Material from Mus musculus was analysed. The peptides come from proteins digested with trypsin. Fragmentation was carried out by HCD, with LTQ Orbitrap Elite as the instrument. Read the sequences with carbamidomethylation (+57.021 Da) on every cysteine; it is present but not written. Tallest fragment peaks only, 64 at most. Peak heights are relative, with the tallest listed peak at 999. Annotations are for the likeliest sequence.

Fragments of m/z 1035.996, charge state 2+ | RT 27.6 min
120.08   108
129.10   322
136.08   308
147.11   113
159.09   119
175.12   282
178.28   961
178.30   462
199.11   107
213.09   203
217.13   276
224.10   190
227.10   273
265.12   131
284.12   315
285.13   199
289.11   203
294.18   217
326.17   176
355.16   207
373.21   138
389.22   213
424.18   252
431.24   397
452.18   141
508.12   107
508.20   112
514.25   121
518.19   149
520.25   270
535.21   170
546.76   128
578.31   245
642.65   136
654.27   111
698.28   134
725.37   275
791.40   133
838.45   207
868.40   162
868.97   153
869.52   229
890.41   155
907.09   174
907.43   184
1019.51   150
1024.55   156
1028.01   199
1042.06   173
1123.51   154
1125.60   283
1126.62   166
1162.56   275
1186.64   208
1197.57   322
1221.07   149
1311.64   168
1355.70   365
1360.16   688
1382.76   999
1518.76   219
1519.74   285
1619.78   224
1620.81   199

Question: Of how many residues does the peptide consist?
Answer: Length: 18 residues.

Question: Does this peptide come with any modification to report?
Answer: The answer is no.

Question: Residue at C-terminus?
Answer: That is lysine (K).

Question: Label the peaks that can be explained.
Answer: 147.11: y1, 294.18: y2, 431.24: y3, 578.31: y4, 725.37: y5, 838.45: y6, 1024.55: y8, 1125.60: y9, 1355.70: y11, 1518.76: y12, 1619.78: y13, 289.11: b4, 452.18: b5, 129.10: y1-H2O, 535.21: b6-H2O, 698.28: b7-H2O, 424.18: a5, 120.08: imm F, 136.08: imm Y

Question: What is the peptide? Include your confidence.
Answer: SSGGYTYTETSVLFFHFK [near certain]

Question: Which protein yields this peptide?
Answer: L-lactate dehydrogenase (Ldha, A0A1B0GSX0), residues 4 to 21.

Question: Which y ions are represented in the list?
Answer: y1, y2, y3, y4, y5, y6, y8, y9, y11, y12 and y13.